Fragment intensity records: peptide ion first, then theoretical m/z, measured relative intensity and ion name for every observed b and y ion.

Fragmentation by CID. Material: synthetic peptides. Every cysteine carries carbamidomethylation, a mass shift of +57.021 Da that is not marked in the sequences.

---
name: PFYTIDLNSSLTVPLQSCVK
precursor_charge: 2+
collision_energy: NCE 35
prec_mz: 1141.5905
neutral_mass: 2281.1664
peak_list:
- mz: 408.192
  intensity: 1
  label: "b3"
- mz: 493.244
  intensity: 4
  label: "y4"
- mz: 621.302
  intensity: 2
  label: "y5"
- mz: 622.324
  intensity: 2
  label: "b5"
- mz: 737.350
  intensity: 4
  label: "b6"
- mz: 830.932
  intensity: 2
  label: "y15 2+"
- mz: 831.439
  intensity: 100
  label: "y7"
- mz: 850.435
  intensity: 2
  label: "b7"
- mz: 930.508
  intensity: 10
  label: "y8"
- mz: 964.477
  intensity: 3
  label: "b8"
- mz: 1019.530
  intensity: 2
  label: "y18 2+"
- mz: 1031.555
  intensity: 10
  label: "y9"
- mz: 1051.510
  intensity: 3
  label: "b9"
- mz: 1231.672
  intensity: 4
  label: "y11"
- mz: 1251.626
  intensity: 3
  label: "b11"
- mz: 1318.703
  intensity: 6
  label: "y12"
- mz: 1352.673
  intensity: 3
  label: "b12"
- mz: 1432.746
  intensity: 6
  label: "y13"
- mz: 1451.742
  intensity: 5
  label: "b13"
- mz: 1545.830
  intensity: 1
  label: "y14"
- mz: 1660.857
  intensity: 2
  label: "y15"
- mz: 1661.879
  intensity: 7
  label: "b15"
- mz: 1773.942
  intensity: 2
  label: "y16"

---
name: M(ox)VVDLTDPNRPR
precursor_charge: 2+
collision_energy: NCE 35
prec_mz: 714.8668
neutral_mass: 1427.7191
peak_list:
- mz: 346.180
  intensity: 5
  label: "b3"
- mz: 461.206
  intensity: 5
  label: "b4"
- mz: 484.767
  intensity: 22
  label: "y8 2+"
- mz: 574.291
  intensity: 8
  label: "b5"
- mz: 639.369
  intensity: 100
  label: "y5"
- mz: 675.338
  intensity: 2
  label: "b6"
- mz: 790.365
  intensity: 22
  label: "b7"

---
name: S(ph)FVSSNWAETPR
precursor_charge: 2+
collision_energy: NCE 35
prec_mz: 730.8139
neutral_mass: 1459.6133
peak_list:
- mz: 272.172
  intensity: 29
  label: "y2"
- mz: 315.074
  intensity: 5
  label: "b2"
- mz: 373.219
  intensity: 59
  label: "y3"
- mz: 414.142
  intensity: 59
  label: "b3"
- mz: 437.214
  intensity: 12
  label: "y7 2+"
- mz: 480.730
  intensity: 3
  label: "y8 2+"
- mz: 501.174
  intensity: 11
  label: "b4"
- mz: 502.262
  intensity: 28
  label: "y4"
- mz: 524.246
  intensity: 2
  label: "y9 2+"
- mz: 573.299
  intensity: 65
  label: "y5"
- mz: 588.207
  intensity: 4
  label: "b5"
- mz: 647.315
  intensity: 3
  label: "y11 2+"
- mz: 702.249
  intensity: 22
  label: "b6"
- mz: 759.378
  intensity: 23
  label: "y6"
- mz: 873.421
  intensity: 25
  label: "y7"
- mz: 888.329
  intensity: 15
  label: "b7"
- mz: 959.366
  intensity: 4
  label: "b8"
- mz: 960.453
  intensity: 28
  label: "y8"
- mz: 1047.485
  intensity: 100
  label: "y9"
- mz: 1088.408
  intensity: 13
  label: "b9"
- mz: 1146.554
  intensity: 7
  label: "y10"
- mz: 1189.456
  intensity: 8
  label: "b10"

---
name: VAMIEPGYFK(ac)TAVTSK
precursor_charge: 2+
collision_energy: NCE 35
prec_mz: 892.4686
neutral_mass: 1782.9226
peak_list:
- mz: 302.153
  intensity: 2
  label: "b3"
- mz: 335.193
  intensity: 3
  label: "y3"
- mz: 415.237
  intensity: 2
  label: "b4"
- mz: 434.261
  intensity: 2
  label: "y4"
- mz: 505.298
  intensity: 2
  label: "y5"
- mz: 544.280
  intensity: 15
  label: "b5"
- mz: 606.346
  intensity: 4
  label: "y6"
- mz: 620.832
  intensity: 13
  label: "y11 2+"
- mz: 685.354
  intensity: 2
  label: "y12 2+"
- mz: 698.354
  intensity: 1
  label: "b7"
- mz: 741.896
  intensity: 3
  label: "y13 2+"
- mz: 776.451
  intensity: 3
  label: "y7"
- mz: 807.416
  intensity: 6
  label: "y14 2+"
- mz: 842.934
  intensity: 1
  label: "y15 2+"
- mz: 861.417
  intensity: 4
  label: "b8"
- mz: 923.520
  intensity: 7
  label: "y8"
- mz: 1008.486
  intensity: 2
  label: "b9"
- mz: 1086.583
  intensity: 2
  label: "y9"
- mz: 1143.604
  intensity: 3
  label: "y10"
- mz: 1178.591
  intensity: 2
  label: "b10"
- mz: 1240.657
  intensity: 100
  label: "y11"
- mz: 1279.639
  intensity: 1
  label: "b11"
- mz: 1350.676
  intensity: 2
  label: "b12"
- mz: 1369.700
  intensity: 19
  label: "y12"
- mz: 1449.745
  intensity: 5
  label: "b13"
- mz: 1482.784
  intensity: 2
  label: "y13"

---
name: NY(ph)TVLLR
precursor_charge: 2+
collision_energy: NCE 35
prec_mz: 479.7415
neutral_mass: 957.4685
peak_list:
- mz: 175.119
  intensity: 14
  label: "y1"
- mz: 288.203
  intensity: 34
  label: "y2"
- mz: 358.080
  intensity: 68
  label: "b2"
- mz: 401.287
  intensity: 53
  label: "y3"
- mz: 422.720
  intensity: 2
  label: "y6 2+"
- mz: 459.128
  intensity: 12
  label: "b3"
- mz: 500.355
  intensity: 23
  label: "y4"
- mz: 558.196
  intensity: 12
  label: "b4"
- mz: 601.403
  intensity: 100
  label: "y5"
- mz: 671.280
  intensity: 9
  label: "b5"
- mz: 784.364
  intensity: 9
  label: "b6"
- mz: 844.433
  intensity: 16
  label: "y6"

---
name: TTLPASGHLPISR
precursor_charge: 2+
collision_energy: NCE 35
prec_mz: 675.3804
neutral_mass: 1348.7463
peak_list:
- mz: 433.746
  intensity: 3
  label: "y8 2+"
- mz: 469.264
  intensity: 2
  label: "y9 2+"
- mz: 472.288
  intensity: 18
  label: "y4"
- mz: 517.791
  intensity: 100
  label: "y10 2+"
- mz: 574.333
  intensity: 15
  label: "y11 2+"
- mz: 585.372
  intensity: 5
  label: "y5"
- mz: 624.857
  intensity: 1
  label: "y12 2+"
- mz: 722.431
  intensity: 5
  label: "y6"
- mz: 765.389
  intensity: 3
  label: "b8"
- mz: 779.452
  intensity: 7
  label: "y7"
- mz: 866.484
  intensity: 6
  label: "y8"
- mz: 878.473
  intensity: 13
  label: "b9"
- mz: 937.521
  intensity: 3
  label: "y9"
- mz: 1034.574
  intensity: 25
  label: "y10"
- mz: 1088.610
  intensity: 1
  label: "b11"
- mz: 1147.658
  intensity: 1
  label: "y11"

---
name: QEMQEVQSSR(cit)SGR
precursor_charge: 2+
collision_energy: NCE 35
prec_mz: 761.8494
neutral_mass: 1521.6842
peak_list:
- mz: 232.140
  intensity: 7
  label: "y2"
- mz: 258.108
  intensity: 11
  label: "b2"
- mz: 319.172
  intensity: 44
  label: "y3"
- mz: 389.149
  intensity: 17
  label: "b3"
- mz: 389.694
  intensity: 2
  label: "y7 2+"
- mz: 476.258
  intensity: 36
  label: "y4"
- mz: 503.749
  intensity: 1
  label: "y9 2+"
- mz: 517.208
  intensity: 6
  label: "b4"
- mz: 563.290
  intensity: 48
  label: "y5"
- mz: 567.779
  intensity: 8
  label: "y10 2+"
- mz: 602.767
  intensity: 1
  label: "b10 2+"
- mz: 633.299
  intensity: 38
  label: "y11 2+"
- mz: 646.250
  intensity: 18
  label: "b5"
- mz: 650.322
  intensity: 83
  label: "y6"
- mz: 697.820
  intensity: 3
  label: "y12 2+"
- mz: 745.319
  intensity: 58
  label: "b6"
- mz: 778.380
  intensity: 100
  label: "y7"
- mz: 873.377
  intensity: 20
  label: "b7"
- mz: 877.449
  intensity: 54
  label: "y8"
- mz: 960.409
  intensity: 14
  label: "b8"
- mz: 1006.491
  intensity: 38
  label: "y9"
- mz: 1047.441
  intensity: 8
  label: "b9"
- mz: 1134.550
  intensity: 20
  label: "y10"
- mz: 1204.526
  intensity: 10
  label: "b10"
- mz: 1265.590
  intensity: 21
  label: "y11"
- mz: 1291.558
  intensity: 5
  label: "b11"
- mz: 1348.580
  intensity: 3
  label: "b12"

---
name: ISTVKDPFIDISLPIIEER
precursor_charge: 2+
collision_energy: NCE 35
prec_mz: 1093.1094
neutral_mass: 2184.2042
peak_list:
- mz: 401.239
  intensity: 3
  label: "b4"
- mz: 433.204
  intensity: 4
  label: "y3"
- mz: 529.334
  intensity: 3
  label: "b5"
- mz: 546.288
  intensity: 4
  label: "y4"
- mz: 644.361
  intensity: 35
  label: "b6"
- mz: 659.372
  intensity: 1
  label: "y5"
- mz: 756.425
  intensity: 54
  label: "y6"
- mz: 771.432
  intensity: 2
  label: "y13 2+"
- mz: 869.509
  intensity: 12
  label: "y7"
- mz: 888.483
  intensity: 4
  label: "b8"
- mz: 892.993
  intensity: 20
  label: "y15 2+"
- mz: 942.527
  intensity: 8
  label: "y16 2+"
- mz: 956.541
  intensity: 32
  label: "y8"
- mz: 993.051
  intensity: 3
  label: "y17 2+"
- mz: 1001.567
  intensity: 16
  label: "b9"
- mz: 1036.567
  intensity: 5
  label: "y18 2+"
- mz: 1069.625
  intensity: 46
  label: "y9"
- mz: 1116.594
  intensity: 19
  label: "b10"
- mz: 1184.652
  intensity: 42
  label: "y10"
- mz: 1229.678
  intensity: 11
  label: "b11"
- mz: 1297.736
  intensity: 12
  label: "y11"
- mz: 1316.710
  intensity: 4
  label: "b12"
- mz: 1429.794
  intensity: 14
  label: "b13"
- mz: 1444.805
  intensity: 5
  label: "y12"
- mz: 1541.857
  intensity: 100
  label: "y13"
- mz: 1639.931
  intensity: 4
  label: "b15"
- mz: 1656.884
  intensity: 31
  label: "y14"
- mz: 1753.015
  intensity: 2
  label: "b16"
- mz: 1784.979
  intensity: 6
  label: "y15"
- mz: 1882.057
  intensity: 2
  label: "b17"
- mz: 1884.048
  intensity: 2
  label: "y16"

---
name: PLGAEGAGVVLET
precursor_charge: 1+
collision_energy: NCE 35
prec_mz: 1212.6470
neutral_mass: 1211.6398
peak_list:
- mz: 468.245
  intensity: 8
  label: "b5"
- mz: 525.267
  intensity: 5
  label: "b6"
- mz: 596.304
  intensity: 9
  label: "b7"
- mz: 653.325
  intensity: 7
  label: "b8"
- mz: 745.409
  intensity: 5
  label: "y8"
- mz: 752.394
  intensity: 38
  label: "b9"
- mz: 851.462
  intensity: 54
  label: "b10"
- mz: 874.452
  intensity: 4
  label: "y9"
- mz: 945.489
  intensity: 2
  label: "y10"
- mz: 964.546
  intensity: 48
  label: "b11"
- mz: 1002.510
  intensity: 3
  label: "y11"
- mz: 1093.589
  intensity: 100
  label: "b12"

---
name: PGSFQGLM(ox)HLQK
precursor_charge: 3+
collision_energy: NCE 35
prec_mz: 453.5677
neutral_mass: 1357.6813
peak_list:
- mz: 147.113
  intensity: 10
  label: "y1"
- mz: 155.081
  intensity: 6
  label: "b2"
- mz: 242.114
  intensity: 6
  label: "b3"
- mz: 263.161
  intensity: 6
  label: "y4 2+"
- mz: 275.171
  intensity: 13
  label: "y2"
- mz: 336.679
  intensity: 6
  label: "y5 2+"
- mz: 388.255
  intensity: 19
  label: "y3"
- mz: 389.182
  intensity: 13
  label: "b4"
- mz: 393.221
  intensity: 10
  label: "y6 2+"
- mz: 421.731
  intensity: 26
  label: "y7 2+"
- mz: 485.761
  intensity: 3
  label: "y8 2+"
- mz: 486.224
  intensity: 32
  label: "b9 2+"
- mz: 517.241
  intensity: 10
  label: "b5"
- mz: 525.314
  intensity: 32
  label: "y4"
- mz: 542.766
  intensity: 29
  label: "b10 2+"
- mz: 559.295
  intensity: 16
  label: "y9 2+"
- mz: 574.262
  intensity: 39
  label: "b6"
- mz: 602.811
  intensity: 74
  label: "y10 2+"
- mz: 606.795
  intensity: 84
  label: "b11 2+"
- mz: 631.322
  intensity: 100
  label: "y11 2+"
- mz: 672.350
  intensity: 42
  label: "y5"
- mz: 687.346
  intensity: 16
  label: "b7"
- mz: 834.381
  intensity: 6
  label: "b8"
- mz: 842.455
  intensity: 13
  label: "y7"
- mz: 971.440
  intensity: 6
  label: "b9"

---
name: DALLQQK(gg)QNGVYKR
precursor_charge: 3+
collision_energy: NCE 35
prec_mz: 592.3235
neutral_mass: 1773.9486
peak_list:
- mz: 187.071
  intensity: 9
  label: "b2"
- mz: 283.176
  intensity: 1
  label: "y4 2+"
- mz: 300.155
  intensity: 30
  label: "b3"
- mz: 303.214
  intensity: 2
  label: "y2"
- mz: 311.687
  intensity: 1
  label: "y5 2+"
- mz: 368.709
  intensity: 5
  label: "y6 2+"
- mz: 413.239
  intensity: 11
  label: "b4"
- mz: 432.738
  intensity: 5
  label: "y7 2+"
- mz: 456.251
  intensity: 3
  label: "b7 2+"
- mz: 466.277
  intensity: 6
  label: "y3"
- mz: 520.280
  intensity: 3
  label: "b8 2+"
- mz: 541.298
  intensity: 4
  label: "b5"
- mz: 553.807
  intensity: 21
  label: "y8 2+"
- mz: 565.346
  intensity: 10
  label: "y4"
- mz: 577.302
  intensity: 10
  label: "b9 2+"
- mz: 617.836
  intensity: 17
  label: "y9 2+"
- mz: 622.367
  intensity: 4
  label: "y5"
- mz: 655.347
  intensity: 2
  label: "b11 2+"
- mz: 669.357
  intensity: 4
  label: "b6"
- mz: 681.865
  intensity: 64
  label: "y10 2+"
- mz: 736.410
  intensity: 5
  label: "y6"
- mz: 738.408
  intensity: 100
  label: "y11 2+"
- mz: 794.950
  intensity: 38
  label: "y12 2+"
- mz: 800.926
  intensity: 1
  label: "b13 2+"
- mz: 830.468
  intensity: 6
  label: "y13 2+"
- mz: 864.469
  intensity: 1
  label: "y7"
- mz: 911.495
  intensity: 2
  label: "b7"
- mz: 1039.553
  intensity: 1
  label: "b8"

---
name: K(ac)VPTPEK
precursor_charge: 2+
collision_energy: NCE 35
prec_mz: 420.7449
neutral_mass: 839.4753
peak_list:
- mz: 270.181
  intensity: 41
  label: "b2"
- mz: 373.208
  intensity: 3
  label: "y3"
- mz: 468.282
  intensity: 1
  label: "b4"
- mz: 571.309
  intensity: 100
  label: "y5"
- mz: 694.377
  intensity: 1
  label: "b6"